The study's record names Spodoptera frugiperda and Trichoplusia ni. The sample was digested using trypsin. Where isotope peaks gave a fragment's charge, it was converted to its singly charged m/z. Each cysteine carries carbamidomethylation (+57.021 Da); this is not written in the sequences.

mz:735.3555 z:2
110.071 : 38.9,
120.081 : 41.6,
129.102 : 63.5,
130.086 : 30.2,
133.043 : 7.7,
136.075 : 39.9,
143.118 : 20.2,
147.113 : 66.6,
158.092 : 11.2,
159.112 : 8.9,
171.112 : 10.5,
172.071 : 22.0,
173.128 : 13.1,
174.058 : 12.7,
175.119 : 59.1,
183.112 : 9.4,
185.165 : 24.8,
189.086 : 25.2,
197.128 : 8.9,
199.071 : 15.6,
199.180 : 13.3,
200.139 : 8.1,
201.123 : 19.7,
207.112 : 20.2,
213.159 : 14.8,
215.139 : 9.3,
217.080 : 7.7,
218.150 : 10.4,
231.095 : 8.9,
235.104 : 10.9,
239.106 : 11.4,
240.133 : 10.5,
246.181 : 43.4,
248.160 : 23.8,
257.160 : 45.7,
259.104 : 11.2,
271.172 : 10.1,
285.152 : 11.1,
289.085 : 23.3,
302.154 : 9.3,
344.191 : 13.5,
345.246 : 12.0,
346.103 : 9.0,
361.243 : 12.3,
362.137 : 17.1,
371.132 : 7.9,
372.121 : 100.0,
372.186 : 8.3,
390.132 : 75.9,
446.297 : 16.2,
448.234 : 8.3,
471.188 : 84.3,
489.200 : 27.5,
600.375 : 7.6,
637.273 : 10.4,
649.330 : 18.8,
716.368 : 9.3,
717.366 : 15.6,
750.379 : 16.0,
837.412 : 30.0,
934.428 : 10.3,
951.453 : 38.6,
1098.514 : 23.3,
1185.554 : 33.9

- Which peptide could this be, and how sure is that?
  GGGLSFNSTCQLTK, confident

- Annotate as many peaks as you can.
  120.081,immonium F
129.102,y_1-H2O+
130.086,y_1-NH3+
133.043,immonium C(cam)
147.113,y_1+
172.071,b_3+
248.160,y_2+
257.160,a_4+
285.152,b_4+
344.191,a_5+
361.243,y_3+
372.186,b_5+
649.330,y_5+
750.379,y_6+
837.412,y_7+
934.428,y_8-NH3+
951.453,y_8+
1098.514,y_9+
1185.554,y_10+

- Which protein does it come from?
  Developmentally-regulated GTP-binding protein 2 (LOC118264348, A0A2H1VPR7, Spodoptera frugiperda), residues 184 to 197; the same sequence is also encoded elsewhere (other genes: 1).